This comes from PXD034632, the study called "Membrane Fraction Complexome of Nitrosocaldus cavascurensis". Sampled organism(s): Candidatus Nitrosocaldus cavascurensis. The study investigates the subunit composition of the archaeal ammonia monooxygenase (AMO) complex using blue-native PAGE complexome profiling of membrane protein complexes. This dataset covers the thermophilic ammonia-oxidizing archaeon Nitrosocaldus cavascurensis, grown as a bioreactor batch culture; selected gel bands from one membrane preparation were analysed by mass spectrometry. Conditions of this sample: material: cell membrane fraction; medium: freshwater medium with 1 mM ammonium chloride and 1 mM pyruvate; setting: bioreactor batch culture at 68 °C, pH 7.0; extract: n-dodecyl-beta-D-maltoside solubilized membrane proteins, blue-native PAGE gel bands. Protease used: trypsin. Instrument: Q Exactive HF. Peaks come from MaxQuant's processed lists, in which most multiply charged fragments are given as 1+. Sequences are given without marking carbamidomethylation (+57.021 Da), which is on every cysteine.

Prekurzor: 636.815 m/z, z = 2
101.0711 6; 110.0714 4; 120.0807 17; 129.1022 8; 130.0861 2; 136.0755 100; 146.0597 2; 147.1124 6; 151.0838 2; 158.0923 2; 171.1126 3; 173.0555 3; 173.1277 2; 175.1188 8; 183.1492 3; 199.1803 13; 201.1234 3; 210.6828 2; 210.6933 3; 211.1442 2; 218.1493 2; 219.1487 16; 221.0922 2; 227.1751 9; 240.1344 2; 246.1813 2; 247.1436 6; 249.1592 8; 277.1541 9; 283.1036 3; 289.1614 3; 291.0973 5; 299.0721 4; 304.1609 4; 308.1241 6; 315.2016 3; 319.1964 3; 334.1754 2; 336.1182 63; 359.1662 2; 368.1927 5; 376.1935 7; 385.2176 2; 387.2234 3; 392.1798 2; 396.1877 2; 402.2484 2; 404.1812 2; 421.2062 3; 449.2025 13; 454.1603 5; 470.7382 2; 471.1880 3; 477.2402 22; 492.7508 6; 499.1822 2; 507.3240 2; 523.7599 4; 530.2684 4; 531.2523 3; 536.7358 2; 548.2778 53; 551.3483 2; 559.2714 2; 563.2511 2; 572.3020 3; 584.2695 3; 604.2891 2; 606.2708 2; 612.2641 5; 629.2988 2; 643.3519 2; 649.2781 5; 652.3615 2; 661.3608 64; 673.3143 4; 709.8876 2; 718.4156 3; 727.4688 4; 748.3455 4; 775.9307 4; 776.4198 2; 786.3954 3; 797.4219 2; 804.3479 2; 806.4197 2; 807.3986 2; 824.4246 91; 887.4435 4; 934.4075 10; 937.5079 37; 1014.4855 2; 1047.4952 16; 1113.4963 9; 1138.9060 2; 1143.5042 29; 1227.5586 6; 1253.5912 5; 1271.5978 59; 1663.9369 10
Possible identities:
- DGYLYIATSNR (0.99)
Share of listed intensity explained: 58%
Backbone bonds with an ion: 9 of 10
Species: Candidatus Nitrosocaldus
Neutral mass: 1271.615 Da
Fragment assignments:
m/z 136.08: imm Y
m/z 824.42: y7
m/z 661.36: y6
m/z 336.12: b3
m/z 548.28: y5
m/z 937.51: y8
m/z 477.24: y4
m/z 449.20: b4
m/z 277.15: int YL
m/z 249.16: int YL-CO
m/z 175.12: y1
m/z 376.19: y3
m/z 308.12: a3
m/z 612.26: b5
m/z 530.27: y5-H2O
m/z 289.16: y2
m/z 584.27: a5
m/z 421.21: a4
m/z 173.06: b2
m/z 531.25: y5-NH3
m/z 807.40: y7-NH3
m/z 359.17: y3-NH3
m/z 158.09: y1-NH3
m/z 334.18: int GYL
m/z 806.42: y7-H2O
m/z 643.35: y6-H2O
m/z 221.09: int GY